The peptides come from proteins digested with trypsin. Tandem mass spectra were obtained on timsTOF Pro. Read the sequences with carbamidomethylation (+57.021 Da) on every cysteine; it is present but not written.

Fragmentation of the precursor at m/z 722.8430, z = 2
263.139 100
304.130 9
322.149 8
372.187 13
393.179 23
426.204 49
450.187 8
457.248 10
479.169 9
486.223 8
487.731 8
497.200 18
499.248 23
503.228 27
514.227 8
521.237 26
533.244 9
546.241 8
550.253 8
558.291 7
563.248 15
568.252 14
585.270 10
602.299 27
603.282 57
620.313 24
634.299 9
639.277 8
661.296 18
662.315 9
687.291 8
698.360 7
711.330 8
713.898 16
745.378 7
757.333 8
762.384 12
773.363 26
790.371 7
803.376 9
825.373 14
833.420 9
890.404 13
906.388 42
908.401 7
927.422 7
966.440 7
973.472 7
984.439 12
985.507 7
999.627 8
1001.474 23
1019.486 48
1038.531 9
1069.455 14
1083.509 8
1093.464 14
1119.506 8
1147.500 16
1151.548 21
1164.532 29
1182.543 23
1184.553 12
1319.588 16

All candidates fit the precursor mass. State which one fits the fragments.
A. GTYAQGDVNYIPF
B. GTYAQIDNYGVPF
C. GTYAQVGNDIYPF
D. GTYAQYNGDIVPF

Candidate C. b and y ions that find a matching peak: 6 for A, 4 for B, 9 for C and 4 for D.

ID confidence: confident, 99%
Annotated peaks:
y2 +PF	263.139
y3 +Y	426.204
y7	825.373
b4	393.179
b5 +Q	521.237
b6 +V	620.313
b9 +GND	906.388
b10 +I	1019.486
b11 +Y	1182.543
b3-18	304.130
b5-18	503.228
b6-18	602.299
b6-17	603.282
b8-18	773.363
b10-18	1001.474
b11-18	1164.532